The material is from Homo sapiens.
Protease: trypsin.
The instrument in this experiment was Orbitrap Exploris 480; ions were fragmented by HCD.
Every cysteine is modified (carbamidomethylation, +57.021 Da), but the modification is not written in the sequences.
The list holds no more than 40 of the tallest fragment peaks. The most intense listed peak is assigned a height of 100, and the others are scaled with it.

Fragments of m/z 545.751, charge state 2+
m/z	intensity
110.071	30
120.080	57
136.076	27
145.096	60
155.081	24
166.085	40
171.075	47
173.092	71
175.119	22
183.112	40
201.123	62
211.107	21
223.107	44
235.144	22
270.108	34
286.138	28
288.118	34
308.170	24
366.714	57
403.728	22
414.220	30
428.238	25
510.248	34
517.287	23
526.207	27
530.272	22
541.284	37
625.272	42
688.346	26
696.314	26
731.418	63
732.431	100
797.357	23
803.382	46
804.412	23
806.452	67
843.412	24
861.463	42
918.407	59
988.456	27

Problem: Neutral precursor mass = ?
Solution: Using (m/z − 1.00728) × 2, the mass is 1089.487 Da.

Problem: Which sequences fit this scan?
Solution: {"ATDAMAHVAGF": "99%"}

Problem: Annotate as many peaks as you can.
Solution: 173.09 is b(2) | 145.10 is a(2) | 918.41 is y(9) | 120.08 is immonium F | 803.38 is y(8) | 223.11 is y(2) | 166.09 is y(1) | 270.11 is b(3)-H2O | 288.12 is b(3) | 110.07 is immonium H | 308.17 is internal AHV | 155.08 is b(2)-H2O | 797.36 is b(8) | 530.27 is y(5)

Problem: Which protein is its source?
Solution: Oxaloacetate tautomerase FAHD2B, mitochondrial (FAHD2B, Q6P2I3), residues 175 to 185 (other genes whose proteins hold it: 1).